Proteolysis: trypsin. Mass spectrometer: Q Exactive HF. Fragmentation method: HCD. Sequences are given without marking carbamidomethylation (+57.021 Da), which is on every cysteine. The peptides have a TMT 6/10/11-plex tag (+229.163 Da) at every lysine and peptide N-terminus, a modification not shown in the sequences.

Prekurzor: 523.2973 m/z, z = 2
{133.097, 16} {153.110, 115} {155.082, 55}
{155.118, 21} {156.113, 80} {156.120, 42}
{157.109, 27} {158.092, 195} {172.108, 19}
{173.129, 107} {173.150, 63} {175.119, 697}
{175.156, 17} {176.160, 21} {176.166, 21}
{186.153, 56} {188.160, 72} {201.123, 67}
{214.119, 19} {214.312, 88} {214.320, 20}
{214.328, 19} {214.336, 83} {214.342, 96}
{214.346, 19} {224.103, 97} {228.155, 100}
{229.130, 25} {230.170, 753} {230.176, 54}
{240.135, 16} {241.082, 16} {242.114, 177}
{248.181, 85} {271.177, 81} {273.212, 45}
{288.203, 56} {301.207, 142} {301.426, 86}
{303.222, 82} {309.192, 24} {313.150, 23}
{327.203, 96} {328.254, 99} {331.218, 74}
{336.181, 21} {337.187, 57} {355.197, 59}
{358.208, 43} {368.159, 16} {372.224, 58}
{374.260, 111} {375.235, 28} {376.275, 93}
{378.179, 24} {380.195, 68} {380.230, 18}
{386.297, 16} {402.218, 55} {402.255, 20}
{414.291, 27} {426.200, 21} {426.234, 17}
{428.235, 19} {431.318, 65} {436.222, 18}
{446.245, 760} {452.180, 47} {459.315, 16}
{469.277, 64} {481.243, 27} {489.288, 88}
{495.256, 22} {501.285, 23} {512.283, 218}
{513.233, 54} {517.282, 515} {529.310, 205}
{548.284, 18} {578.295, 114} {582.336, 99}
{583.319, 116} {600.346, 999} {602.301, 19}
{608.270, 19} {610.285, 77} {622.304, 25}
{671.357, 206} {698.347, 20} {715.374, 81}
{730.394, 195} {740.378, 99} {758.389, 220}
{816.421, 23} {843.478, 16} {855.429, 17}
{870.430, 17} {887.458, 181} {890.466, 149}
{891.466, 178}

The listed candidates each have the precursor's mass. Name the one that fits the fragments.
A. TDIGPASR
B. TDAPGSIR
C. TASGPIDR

Option B: TDAPGSIR.

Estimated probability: 0.99
Peaks accounted for: 600.346 y6; 446.245 b2; 230.170 tag ion; 175.119 y1; 517.282 b3; 758.389 b6; 512.283 y5-NH3; 671.357 b5; 529.310 y5; 158.092 y1-NH3; 730.394 a6; 242.114 int(PGS); 583.319 y6-NH3; 173.129 int(SI-CO); 582.336 y6-H2O; 740.378 b6-H2O; 224.103 int(PGS-H2O); 489.288 a3; 303.222 a1; 715.374 y7; 271.177 y2-NH3; 331.218 b1; 201.123 int(SI); 355.197 int(PGSI); 288.203 y2; 155.082 int(PG); 358.208 y3-NH3; 375.235 y3; 157.109 y1-H2O; 313.150 int(APGS); 698.347 y7-NH3; 428.235 b2-H2O